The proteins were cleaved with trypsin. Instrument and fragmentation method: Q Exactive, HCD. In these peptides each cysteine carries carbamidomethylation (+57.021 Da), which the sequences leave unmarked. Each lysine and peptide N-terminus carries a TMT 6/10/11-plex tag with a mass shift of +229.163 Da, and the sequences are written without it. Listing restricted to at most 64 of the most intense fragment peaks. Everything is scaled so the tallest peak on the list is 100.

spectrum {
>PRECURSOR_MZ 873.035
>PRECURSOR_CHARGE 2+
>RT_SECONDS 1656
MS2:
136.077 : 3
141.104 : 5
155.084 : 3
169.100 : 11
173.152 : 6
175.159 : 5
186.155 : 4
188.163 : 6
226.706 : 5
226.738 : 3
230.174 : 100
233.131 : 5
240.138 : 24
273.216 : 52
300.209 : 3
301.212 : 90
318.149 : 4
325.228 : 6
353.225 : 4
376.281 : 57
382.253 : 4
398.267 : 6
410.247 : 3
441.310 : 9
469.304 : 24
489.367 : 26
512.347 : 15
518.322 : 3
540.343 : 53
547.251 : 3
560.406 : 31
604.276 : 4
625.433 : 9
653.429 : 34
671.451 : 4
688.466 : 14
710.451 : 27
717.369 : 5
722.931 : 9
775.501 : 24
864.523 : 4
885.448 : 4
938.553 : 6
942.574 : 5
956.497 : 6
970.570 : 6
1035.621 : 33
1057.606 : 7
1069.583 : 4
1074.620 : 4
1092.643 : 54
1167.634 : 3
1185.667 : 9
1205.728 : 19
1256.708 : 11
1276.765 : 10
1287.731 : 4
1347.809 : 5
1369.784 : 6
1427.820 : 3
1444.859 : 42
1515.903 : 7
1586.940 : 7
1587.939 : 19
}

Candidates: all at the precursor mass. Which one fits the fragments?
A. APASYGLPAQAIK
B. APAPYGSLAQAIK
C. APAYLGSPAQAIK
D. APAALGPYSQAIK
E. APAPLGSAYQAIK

Final answer: D, APAALGPYSQAIK. Totals of matched b and y ions: 15 for A, 15 for B, 15 for C, 23 for D and 15 for E.

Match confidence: confident, 99%
Ions assigned: imm Y 136.077, internal-PA-CO 141.104, internal-GP 155.084, internal-PA 169.100, cleaved tag 230.174, internal-PAA 240.138, a1+ 273.216, b1+ 301.212, internal-GPY 318.149, internal-PAAL 353.225, y1+ 376.281, b2+ 398.267, internal-PAALG 410.247, a3+ 441.310, b3+ 469.304, y2+ 489.367, a4+ 512.347, b4+ 540.343, y3+ 560.406, a5+ 625.433, b5+ 653.429, y4+ 688.466, b6+ 710.451, y12++ 722.931, y5+ 775.501, prec-NH3++ 864.523, a8+ 942.574, b8+ 970.570, y7+ 1035.621, b9+ 1057.606, y8+ 1092.643, b10+ 1185.667, y9+ 1205.728, b11+ 1256.708, y10+ 1276.765, y11+ 1347.809, b12+ 1369.784, y12-NH3+ 1427.820, y12+ 1444.859